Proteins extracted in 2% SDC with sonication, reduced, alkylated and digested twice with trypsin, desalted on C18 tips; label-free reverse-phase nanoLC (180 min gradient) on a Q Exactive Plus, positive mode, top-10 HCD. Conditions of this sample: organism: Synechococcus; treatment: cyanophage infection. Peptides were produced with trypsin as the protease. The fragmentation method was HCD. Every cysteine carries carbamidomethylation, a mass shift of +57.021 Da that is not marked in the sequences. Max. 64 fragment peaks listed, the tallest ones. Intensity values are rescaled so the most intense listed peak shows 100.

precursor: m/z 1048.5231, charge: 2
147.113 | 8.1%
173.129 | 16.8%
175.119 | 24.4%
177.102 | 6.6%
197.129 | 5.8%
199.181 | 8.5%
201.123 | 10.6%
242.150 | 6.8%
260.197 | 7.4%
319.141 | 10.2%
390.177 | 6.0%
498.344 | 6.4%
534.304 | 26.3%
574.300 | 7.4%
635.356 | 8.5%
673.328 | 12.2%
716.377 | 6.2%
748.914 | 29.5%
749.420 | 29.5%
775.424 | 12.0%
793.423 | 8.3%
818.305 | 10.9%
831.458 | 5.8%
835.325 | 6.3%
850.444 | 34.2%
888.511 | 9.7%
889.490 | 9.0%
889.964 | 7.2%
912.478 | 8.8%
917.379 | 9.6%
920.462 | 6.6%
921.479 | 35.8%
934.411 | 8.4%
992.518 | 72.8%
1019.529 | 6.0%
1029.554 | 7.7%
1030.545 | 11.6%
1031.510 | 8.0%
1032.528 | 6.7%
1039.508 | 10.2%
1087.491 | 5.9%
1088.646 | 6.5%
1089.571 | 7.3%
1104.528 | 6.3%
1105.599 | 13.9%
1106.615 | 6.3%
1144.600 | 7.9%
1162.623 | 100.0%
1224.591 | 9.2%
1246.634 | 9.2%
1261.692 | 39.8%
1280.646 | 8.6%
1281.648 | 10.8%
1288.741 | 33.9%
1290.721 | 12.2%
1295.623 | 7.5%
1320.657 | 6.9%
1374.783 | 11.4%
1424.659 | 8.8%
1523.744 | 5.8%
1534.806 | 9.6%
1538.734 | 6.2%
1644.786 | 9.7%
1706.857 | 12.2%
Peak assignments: 175.119 = y1; 177.102 = a2; 242.150 = GIA internal; 319.141 = b3; 390.177 = b4; 534.304 = y4; 635.356 = y5; 793.423 = y7; 850.444 = y8; 917.379 = b9-NH3; 921.479 = y9; 934.411 = b9; 992.518 = y10; 1039.508 = precursor-H2O++; 1087.491 = b11-NH3; 1105.599 = y11; 1162.623 = y12; 1261.692 = y13; 1374.783 = y14; 1534.806 = y15; 1706.857 = y17
First choice: GFNAGDCLVGIAAGGTTPYVR
Estimated confidence: 0.90
Elemental formula: C91H142N26O29S; Calculated monoisotopic mass: 2095.0157 Da; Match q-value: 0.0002; Order taken from the database: G1-N3, G5-D6, G15-T16, P18-V20